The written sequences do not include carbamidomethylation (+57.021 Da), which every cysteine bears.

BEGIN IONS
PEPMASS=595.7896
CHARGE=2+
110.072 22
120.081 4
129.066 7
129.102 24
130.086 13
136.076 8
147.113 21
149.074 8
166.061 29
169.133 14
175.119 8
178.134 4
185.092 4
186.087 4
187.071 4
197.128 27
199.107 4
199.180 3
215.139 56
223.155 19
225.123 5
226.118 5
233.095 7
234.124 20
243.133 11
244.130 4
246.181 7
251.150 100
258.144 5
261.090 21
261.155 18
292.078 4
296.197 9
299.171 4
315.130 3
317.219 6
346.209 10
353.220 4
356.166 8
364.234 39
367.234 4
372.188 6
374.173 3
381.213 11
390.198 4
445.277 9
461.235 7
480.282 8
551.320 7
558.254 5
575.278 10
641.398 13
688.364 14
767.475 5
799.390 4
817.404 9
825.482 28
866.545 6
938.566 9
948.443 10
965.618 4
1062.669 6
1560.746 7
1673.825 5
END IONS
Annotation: 147.11 -> y1 +K, 261.16 -> y2 +N, 390.20 -> y3 +E, 461.24 -> y4 +A, 575.28 -> y5 +N, 688.36 -> y6 +L, 817.40 -> y7 +E, 948.44 -> y8 +M, 243.13 -> b2 +EI, 374.17 -> b3 +M, 129.10 -> y1-18, 130.09 -> y1-17, 244.13 -> y2-17, 372.19 -> y3-18, 558.25 -> y5-17, 799.39 -> y7-18, 225.12 -> b2-18, 356.17 -> b3-18, 215.14 -> a2, 299.17 -> int. LNA, 315.13 -> int. NAE
Candidate: EIMELNAENK
Est. probability: 0.99
Other possibilities: n/a
Modified residues: none; Chemical formula: C49H83N13O19S; Mass error: -0.2 ppm; Intensity explained: 31%; Backbone bonds with an ion: 8 of 9; Precursor neutral mass: 1189.565 Da; Order not shown by the fragments: E1-I2

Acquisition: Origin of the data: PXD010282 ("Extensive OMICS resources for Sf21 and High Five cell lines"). The study covers Spodoptera frugiperda and Trichoplusia ni. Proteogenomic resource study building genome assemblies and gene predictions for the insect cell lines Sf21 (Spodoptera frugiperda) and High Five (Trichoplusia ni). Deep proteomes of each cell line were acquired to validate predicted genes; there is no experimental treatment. Conditions of this sample: strain: Sf21; material: cells; extract: tryptic peptides, high pH reversed-phase prefractionated; method: MaxQuant Andromeda peak list, HCD FTMS. Proteins were proteolysed with trypsin. Charge deconvolution was applied to those fragments whose charge was readable.